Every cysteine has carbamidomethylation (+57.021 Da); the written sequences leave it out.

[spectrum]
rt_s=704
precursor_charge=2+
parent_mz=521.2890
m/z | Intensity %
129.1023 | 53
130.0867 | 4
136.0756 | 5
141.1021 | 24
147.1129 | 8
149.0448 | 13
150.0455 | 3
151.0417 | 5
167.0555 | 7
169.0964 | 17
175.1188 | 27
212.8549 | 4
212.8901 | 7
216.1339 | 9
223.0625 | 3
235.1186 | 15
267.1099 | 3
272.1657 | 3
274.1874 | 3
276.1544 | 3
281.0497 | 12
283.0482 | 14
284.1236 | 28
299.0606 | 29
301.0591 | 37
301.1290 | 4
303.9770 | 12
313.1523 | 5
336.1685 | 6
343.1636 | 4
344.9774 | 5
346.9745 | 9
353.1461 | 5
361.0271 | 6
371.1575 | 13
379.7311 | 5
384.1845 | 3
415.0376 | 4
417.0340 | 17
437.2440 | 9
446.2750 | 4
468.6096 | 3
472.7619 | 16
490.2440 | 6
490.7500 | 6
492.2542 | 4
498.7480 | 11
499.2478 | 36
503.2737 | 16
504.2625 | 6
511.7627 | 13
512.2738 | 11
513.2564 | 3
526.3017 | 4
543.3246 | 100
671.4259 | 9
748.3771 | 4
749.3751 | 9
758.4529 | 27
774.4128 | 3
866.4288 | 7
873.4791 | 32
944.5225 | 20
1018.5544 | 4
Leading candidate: PADSKPGTIR
Probability correct: 0.99
Molecular formula: C44H76N14O15; Precursor mass error: +1.9 ppm; Explained intensity: 49%; Bond coverage: 7 of 9; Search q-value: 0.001; Observed mass: 1040.563 Da; Cleavage: one end was not made by the enzyme
Fragment ions:
* 141.10 = a2
* 169.10 = b2
* 175.12 = y1
* 216.13 = int(SK)
* 272.17 = y5++
* 284.12 = b3
* 343.16 = a4
* 353.15 = b4-H2O
* 371.16 = b4
* 379.73 = y7++
* 437.24 = y8++
* 446.28 = y4
* 472.76 = y9++
* 499.25 = b5
* 526.30 = y5-NH3
* 543.32 = y5
* 671.43 = y6
* 758.45 = y7
* 873.48 = y8
* 944.52 = y9

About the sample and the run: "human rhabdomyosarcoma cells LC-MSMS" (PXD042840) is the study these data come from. The sample was sourced from Homo sapiens. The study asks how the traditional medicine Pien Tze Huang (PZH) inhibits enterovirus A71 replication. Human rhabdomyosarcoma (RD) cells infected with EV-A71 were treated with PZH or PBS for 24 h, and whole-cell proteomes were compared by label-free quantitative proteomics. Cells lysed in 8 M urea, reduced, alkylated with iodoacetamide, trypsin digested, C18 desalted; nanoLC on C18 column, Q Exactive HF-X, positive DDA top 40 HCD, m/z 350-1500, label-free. Sample conditions: strain: RD cell line; EV-A71 strain H; material: cells; medium: DMEM with 2% FBS; treatment: EV-A71 infection + Pien Tze Huang; dose: 20 µg/mL Pien Tze Huang; MOI 0.01; time: 24 h. The digesting enzyme was trypsin. Fragmentation | HCD.